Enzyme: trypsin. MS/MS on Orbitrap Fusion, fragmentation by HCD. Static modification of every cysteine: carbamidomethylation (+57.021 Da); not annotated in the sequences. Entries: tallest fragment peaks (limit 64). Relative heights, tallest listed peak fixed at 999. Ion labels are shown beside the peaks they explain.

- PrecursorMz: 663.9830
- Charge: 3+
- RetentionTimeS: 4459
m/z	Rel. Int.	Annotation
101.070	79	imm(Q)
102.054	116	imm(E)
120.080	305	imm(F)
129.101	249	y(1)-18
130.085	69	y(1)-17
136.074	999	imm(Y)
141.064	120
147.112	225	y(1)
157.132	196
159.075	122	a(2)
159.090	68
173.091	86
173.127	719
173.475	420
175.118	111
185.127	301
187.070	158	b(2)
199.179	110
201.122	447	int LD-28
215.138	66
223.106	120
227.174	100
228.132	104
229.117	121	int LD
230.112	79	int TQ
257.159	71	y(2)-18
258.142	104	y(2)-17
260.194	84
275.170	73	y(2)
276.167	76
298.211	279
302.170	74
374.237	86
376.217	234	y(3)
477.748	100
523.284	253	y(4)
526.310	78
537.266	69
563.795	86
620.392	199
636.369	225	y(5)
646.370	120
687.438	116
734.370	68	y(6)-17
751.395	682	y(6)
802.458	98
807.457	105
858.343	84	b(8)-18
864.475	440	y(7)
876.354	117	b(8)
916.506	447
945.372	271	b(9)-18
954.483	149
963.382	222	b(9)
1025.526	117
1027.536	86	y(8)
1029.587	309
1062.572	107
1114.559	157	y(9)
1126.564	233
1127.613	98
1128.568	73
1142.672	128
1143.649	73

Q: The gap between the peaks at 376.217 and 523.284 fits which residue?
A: Difference 147.067, in line with phenylalanine (F) (residue mass 147.068).

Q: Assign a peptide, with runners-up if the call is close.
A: GETDKDTESYLDLFTQK (99%)